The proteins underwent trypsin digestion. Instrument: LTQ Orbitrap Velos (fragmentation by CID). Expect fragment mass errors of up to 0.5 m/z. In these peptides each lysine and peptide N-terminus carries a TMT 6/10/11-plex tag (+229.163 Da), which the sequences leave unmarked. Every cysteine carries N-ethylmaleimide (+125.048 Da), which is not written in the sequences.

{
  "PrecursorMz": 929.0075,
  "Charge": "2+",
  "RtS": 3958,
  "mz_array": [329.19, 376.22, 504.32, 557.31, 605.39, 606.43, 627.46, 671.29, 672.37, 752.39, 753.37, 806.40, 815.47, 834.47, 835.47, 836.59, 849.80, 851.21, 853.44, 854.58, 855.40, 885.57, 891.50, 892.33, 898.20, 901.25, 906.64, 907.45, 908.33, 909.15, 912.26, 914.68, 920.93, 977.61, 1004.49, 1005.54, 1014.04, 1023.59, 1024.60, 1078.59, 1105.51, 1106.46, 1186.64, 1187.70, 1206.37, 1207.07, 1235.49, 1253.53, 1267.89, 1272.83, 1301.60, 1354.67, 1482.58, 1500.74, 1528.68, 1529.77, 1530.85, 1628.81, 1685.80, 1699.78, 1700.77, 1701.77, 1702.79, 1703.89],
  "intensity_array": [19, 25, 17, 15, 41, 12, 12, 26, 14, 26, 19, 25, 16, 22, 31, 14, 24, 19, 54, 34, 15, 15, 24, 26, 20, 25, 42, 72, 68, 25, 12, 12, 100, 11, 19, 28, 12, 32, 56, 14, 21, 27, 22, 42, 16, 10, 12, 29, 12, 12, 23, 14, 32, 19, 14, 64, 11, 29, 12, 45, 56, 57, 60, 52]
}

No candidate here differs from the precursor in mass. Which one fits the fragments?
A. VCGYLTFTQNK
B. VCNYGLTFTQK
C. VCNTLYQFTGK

B
Compare the matched b and y ions: 4 for A, 15 for B and 7 for C.

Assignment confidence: 99%
Assigned peaks: 376.22 (y1), 504.32 (y2), 605.39 (y3), 752.39 (y4), 853.44 (y5), 1023.59 (y7), 1186.64 (y8), 1528.68 (y10), 329.19 (b1), 557.31 (b2), 671.29 (b3), 834.47 (b4), 891.50 (b5), 1004.49 (b6), 1105.51 (b7), 1005.54 (y7-H2O), 1235.49 (b8-NH3), 806.40 (a4), 920.93 (prec-NH3++), 606.43 (y3 isotope), 672.37 (b3 isotope), 854.58 (y5 isotope)